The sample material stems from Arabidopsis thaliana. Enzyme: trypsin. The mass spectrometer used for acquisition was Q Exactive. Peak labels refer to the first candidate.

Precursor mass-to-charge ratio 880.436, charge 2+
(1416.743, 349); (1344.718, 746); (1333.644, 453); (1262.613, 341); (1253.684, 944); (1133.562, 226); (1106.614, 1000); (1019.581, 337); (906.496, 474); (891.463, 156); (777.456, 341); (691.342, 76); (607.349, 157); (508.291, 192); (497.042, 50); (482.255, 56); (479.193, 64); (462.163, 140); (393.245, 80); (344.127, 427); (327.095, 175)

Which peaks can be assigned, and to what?
y(3) +VFK = 393.245 | y(5) +VD = 607.349 | y(7) +GL = 777.456 | y(8) +E = 906.496 | y(9) +L = 1019.581 | y(10) +S = 1106.614 | y(11) +F = 1253.684 | y(12) +Y = 1416.743 | b(3) +NND = 344.127 | b(3)-NH3 = 327.095

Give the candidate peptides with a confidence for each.
NNDYFSLEGLVDVFK
Assignment confidence: almost certain, 99%

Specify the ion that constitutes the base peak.
The ion y(10) accounts for m/z 1106.614: the last 10 residues (SLEGLVDVFK), charge 1+.

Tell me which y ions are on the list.
y3, y5, y7, y8, y9, y10, y11 and y12.